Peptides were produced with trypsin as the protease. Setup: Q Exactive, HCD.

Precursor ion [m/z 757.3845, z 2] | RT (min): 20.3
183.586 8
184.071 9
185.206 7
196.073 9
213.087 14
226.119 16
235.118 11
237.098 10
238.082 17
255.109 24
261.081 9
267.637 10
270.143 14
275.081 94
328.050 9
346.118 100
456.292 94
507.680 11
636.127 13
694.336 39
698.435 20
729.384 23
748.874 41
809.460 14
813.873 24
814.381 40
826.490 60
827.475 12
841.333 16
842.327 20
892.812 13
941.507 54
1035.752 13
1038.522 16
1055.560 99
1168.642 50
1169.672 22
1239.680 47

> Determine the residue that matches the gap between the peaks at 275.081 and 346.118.
For a gap of 71.037, the match is alanine (A), with residue mass 71.037.

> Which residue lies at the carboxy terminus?
Arginine (R)

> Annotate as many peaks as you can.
{"456.292": "y(4)", "698.435": "y(6)", "826.490": "y(7)", "941.507": "y(8)", "1055.560": "y(9)", "1168.642": "y(10)", "1239.680": "y(11)", "275.081": "b(2)", "346.118": "b(3)", "809.460": "y(7)-17", "748.874": "precursor-17^2"}

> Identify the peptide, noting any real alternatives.
1) NC(+57.02)AINDQNKPAIR (firm, 99%)

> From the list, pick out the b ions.
b2 and b3.

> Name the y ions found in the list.
y4, y6, y7, y8, y9, y10 and y11.